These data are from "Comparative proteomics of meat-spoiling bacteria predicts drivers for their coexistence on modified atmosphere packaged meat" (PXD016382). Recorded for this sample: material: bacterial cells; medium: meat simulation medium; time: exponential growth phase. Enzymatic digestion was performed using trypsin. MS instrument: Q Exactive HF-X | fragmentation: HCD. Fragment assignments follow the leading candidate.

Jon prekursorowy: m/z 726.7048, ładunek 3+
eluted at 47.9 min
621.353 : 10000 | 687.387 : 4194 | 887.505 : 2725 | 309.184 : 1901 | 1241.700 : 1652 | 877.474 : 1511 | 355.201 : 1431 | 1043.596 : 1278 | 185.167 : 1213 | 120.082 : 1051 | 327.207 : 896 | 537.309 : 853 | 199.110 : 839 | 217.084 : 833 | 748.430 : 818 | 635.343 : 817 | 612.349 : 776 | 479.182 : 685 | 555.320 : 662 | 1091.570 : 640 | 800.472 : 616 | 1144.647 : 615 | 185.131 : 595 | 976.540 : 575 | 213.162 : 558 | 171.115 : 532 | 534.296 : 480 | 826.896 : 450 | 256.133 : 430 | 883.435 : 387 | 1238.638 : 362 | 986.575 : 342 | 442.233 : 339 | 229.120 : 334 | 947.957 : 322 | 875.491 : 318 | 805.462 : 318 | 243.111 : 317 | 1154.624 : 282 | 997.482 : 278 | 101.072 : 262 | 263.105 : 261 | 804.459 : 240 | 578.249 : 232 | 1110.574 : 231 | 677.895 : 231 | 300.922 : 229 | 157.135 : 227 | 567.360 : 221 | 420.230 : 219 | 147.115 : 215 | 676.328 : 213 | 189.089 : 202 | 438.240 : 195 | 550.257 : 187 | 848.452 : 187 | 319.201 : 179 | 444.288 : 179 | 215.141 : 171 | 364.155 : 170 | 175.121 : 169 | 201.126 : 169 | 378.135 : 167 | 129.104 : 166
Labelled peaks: {"175.121": "y1+", "676.328": "y12++", "826.896": "y15++", "883.435": "y16++", "947.957": "y17++", "997.482": "y18++", "185.131": "b2+", "157.135": "a2+"}
ID: LAVELSDVSSESEALSEEKR - 0.90
Modifications: none
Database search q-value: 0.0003
Neutral mass: 2177.093 Da
Order taken from the database: L1-A2, S6-V8, S9-K19
Likely interfering peptide: VIPTGVSLPSTGVAR (2+, m/z 727.43): b2+ 213.162, b6+ 567.360, y7+ 687.387, y8+ 800.472, y9+ 887.505, y10+ 986.575, y11+ 1043.596, y12+ 1144.647, y13+ 1241.700